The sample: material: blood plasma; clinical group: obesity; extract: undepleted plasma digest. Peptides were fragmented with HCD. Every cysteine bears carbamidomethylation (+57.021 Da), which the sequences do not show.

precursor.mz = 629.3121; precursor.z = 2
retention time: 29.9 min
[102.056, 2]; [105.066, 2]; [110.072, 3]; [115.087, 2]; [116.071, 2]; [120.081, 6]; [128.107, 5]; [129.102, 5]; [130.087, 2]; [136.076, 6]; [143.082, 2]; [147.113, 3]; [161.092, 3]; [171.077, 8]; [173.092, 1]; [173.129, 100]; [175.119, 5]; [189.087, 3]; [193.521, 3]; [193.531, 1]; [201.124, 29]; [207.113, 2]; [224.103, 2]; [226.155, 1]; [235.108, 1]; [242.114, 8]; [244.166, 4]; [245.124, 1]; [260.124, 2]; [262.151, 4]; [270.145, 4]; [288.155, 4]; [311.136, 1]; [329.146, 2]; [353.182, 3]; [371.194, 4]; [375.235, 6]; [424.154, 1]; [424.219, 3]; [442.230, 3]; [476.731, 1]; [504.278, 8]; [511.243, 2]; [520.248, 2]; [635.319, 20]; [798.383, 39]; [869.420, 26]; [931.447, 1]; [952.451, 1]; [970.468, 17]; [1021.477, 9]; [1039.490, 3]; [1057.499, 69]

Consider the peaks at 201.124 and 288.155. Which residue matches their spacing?
The gap equals 87.031 and corresponds to serine (S), which has a residue mass of 87.032.

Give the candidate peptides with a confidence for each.
SISTAYMELSR [99%]

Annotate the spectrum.
imm E (102.056), imm Y (136.076), int(ST-CO) (161.092), int(ST-H2O) (171.077), int(TA) (173.092), a2 (173.129), y1 (175.119), int(ST) (189.087), b2 (201.124), int(AY-CO) (207.113), int(AY) (235.108), int(STA-H2O) (242.114), y2-NH3 (245.124), int(STA) (260.124), y2 (262.151), b3-H2O (270.145), b3 (288.155), b4-H2O (371.194), y3 (375.235), int(YME) (424.154), b5-H2O (442.230), y8-H2O 2+ (476.731), y4 (504.278), y9-H2O 2+ (520.248), y5 (635.319), y6 (798.383), y7 (869.420), y8-H2O (952.451), y8 (970.468), y9-H2O (1039.490), y9 (1057.499)

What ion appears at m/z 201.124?
m/z 201.124 corresponds to b2, i.e. the first 2 residues (SI), charge 1+.

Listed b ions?
b2 and b3.

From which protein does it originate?
Immunoglobulin heavy variable 1-2 (IGHV1-2, P23083), residues 94 to 104.